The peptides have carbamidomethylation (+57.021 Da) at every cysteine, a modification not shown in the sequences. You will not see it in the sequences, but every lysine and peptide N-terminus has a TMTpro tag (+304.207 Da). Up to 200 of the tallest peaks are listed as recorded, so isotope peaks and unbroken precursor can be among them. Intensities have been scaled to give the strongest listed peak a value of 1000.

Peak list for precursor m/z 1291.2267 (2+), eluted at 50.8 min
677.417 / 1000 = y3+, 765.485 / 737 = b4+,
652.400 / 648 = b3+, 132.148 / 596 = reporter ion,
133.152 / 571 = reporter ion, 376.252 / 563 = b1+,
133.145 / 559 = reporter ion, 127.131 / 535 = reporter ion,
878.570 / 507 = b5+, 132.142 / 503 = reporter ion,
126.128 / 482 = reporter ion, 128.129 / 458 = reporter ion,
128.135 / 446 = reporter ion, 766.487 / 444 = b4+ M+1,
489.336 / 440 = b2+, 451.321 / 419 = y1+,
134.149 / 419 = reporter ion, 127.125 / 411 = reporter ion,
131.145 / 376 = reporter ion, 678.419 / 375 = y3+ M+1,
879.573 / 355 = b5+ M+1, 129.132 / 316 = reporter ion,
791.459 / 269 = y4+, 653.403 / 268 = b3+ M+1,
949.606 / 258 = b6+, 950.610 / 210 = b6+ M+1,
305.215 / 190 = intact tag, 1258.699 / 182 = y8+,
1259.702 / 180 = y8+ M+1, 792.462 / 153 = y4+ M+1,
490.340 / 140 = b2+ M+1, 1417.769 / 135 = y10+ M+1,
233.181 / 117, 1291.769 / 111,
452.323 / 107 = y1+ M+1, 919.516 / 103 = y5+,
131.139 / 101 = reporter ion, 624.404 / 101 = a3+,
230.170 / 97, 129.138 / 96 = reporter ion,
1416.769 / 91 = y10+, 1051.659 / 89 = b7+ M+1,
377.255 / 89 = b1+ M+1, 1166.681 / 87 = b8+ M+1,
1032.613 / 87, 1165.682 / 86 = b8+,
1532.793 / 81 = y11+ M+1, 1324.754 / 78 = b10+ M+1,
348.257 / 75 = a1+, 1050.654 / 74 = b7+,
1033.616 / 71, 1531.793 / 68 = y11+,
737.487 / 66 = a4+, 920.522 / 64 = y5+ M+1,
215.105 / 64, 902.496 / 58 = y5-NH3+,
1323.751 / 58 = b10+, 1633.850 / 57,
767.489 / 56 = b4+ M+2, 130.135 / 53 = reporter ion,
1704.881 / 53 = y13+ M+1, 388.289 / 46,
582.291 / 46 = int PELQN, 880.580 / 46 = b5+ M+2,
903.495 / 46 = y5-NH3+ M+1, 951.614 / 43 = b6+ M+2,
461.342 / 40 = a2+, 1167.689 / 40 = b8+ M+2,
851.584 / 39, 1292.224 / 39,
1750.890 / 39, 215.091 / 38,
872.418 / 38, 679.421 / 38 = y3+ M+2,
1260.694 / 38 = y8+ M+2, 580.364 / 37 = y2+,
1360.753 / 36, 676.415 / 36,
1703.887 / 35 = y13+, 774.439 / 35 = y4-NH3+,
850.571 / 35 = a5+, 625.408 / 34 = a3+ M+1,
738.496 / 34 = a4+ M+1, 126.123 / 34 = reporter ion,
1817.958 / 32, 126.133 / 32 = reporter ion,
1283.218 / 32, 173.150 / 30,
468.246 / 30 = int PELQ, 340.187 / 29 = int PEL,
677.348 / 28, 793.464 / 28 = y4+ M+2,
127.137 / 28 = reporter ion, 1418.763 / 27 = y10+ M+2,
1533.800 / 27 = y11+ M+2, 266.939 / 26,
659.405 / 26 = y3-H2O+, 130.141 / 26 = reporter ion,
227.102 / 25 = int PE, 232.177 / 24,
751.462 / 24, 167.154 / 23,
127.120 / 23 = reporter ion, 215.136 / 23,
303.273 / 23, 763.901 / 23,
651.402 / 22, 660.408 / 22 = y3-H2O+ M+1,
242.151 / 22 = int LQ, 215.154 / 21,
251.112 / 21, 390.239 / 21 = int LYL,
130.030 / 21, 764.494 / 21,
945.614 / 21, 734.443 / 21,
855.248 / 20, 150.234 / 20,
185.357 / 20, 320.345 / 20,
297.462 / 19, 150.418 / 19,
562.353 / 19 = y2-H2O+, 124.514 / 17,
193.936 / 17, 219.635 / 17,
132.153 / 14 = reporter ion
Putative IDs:
1) ALYLIATN(deam)GTPELQNPEK (confidence 99%)
Mods: deamidation on N8
Mass error: +3.6 ppm
Stretches of unproven order: G9-T10, P11-L13

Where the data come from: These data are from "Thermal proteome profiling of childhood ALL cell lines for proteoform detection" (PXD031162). Sample source (organism): Homo sapiens. Sample conditions: material: cells; health: childhood B cell precursor acute lymphoblastic leukemia; extract: soluble protein after heat treatment; fraction: 57. The peptides result from digestion with trypsin. Precursors were fragmented using HCD; instrument: Q Exactive HF.